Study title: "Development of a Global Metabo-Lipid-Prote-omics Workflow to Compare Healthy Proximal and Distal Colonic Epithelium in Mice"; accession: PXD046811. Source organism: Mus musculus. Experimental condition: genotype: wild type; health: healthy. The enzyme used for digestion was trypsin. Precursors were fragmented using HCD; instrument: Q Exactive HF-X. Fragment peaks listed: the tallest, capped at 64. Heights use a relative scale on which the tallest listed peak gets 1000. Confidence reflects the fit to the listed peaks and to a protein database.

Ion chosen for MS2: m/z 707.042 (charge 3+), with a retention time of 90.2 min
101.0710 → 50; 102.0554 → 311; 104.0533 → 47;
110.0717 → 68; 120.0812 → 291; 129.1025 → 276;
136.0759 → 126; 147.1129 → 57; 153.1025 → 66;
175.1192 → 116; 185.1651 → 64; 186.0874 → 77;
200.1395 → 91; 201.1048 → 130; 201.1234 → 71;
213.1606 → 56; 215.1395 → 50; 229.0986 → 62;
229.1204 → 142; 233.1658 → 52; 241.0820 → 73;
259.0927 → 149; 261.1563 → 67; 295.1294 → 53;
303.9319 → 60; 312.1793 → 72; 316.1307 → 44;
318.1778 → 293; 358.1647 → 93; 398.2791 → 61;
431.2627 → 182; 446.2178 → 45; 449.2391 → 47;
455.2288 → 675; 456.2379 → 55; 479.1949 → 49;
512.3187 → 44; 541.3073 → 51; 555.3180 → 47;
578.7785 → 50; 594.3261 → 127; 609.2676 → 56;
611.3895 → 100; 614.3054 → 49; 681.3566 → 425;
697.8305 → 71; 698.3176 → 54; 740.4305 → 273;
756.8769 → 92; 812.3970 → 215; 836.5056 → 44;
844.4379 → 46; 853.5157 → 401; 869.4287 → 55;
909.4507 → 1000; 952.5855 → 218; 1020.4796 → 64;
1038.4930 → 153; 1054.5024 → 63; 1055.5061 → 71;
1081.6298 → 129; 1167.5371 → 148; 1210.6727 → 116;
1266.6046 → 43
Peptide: AKVVNVEIVEEPMSYIGGGK
Conf.: secure, 99%
Calculated monoisotopic mass: 2118.1031 Da
Matched intensity: 77%
Bonds covered: 16 of 19
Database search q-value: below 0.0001
Organism: Mus musculus
Interpreted peaks: imm E at 102.06 | imm M at 104.05 | y1-H2O at 129.10 | imm Y at 136.08 | y1 at 147.11 | internal IV-CO at 185.17 | b2 at 200.14 | internal PM-CO at 201.10 | internal VE-CO at 201.12 | internal IV at 213.16 | internal PM at 229.10 | internal VE at 229.12 | internal EE-H2O at 241.08 | internal EE at 259.09 | y3 at 261.16 | internal PMS at 316.13 | y4 at 318.18 | b4 at 398.28 | y5 at 431.26 | y9²⁺ at 455.23 | internal PMSY at 479.19 | b5 at 512.32 | y6 at 594.33 | b6 at 611.39 | y7 at 681.36 | b7 at 740.43 | y8 at 812.40 | b8 at 853.52 | y9 at 909.45 | b9 at 952.59 | y10-H2O at 1020.48 | y10 at 1038.49 | b10 at 1081.63 | y11 at 1167.54 | b11 at 1210.67 | y12 at 1266.60